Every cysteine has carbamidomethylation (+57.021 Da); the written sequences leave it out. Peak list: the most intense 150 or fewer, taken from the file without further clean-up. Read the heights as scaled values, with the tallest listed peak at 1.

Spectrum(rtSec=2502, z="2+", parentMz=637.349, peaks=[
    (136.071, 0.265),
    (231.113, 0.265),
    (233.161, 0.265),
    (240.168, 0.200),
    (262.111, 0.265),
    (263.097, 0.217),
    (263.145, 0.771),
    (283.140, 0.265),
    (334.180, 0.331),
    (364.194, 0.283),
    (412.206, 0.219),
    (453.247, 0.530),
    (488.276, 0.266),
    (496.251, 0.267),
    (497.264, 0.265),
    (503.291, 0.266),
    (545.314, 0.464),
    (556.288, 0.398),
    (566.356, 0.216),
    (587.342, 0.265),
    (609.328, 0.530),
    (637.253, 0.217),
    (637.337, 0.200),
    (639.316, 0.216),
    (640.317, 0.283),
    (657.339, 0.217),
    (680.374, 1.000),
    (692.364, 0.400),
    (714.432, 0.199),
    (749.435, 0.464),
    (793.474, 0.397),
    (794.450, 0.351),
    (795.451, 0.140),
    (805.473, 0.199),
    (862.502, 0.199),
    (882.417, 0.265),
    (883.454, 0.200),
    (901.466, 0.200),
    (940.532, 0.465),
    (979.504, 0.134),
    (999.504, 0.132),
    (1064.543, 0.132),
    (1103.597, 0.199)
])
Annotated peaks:
b3	334.180
y4	496.251
y5	609.328
y6	680.374
y7	793.474
y8	940.532
y9	1103.597
Top hit: LGYFLALTGYR (0.99)
Explained intensity: 24% | From protein: 3-hydroxyisobutyryl-CoA hydrolase, mitochondrial (Hibch, Q8QZS1) | Species: Mus musculus | Neutral mass: 1272.683 Da

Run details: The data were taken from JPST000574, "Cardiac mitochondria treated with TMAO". Origin (species): Mus musculus. Experimental condition: run type: fraction series; material: cardiac mitochondria; extract: SDS-PAGE in-gel tryptic digest. Protease used: trypsin. The data come from TripleTOF 5600.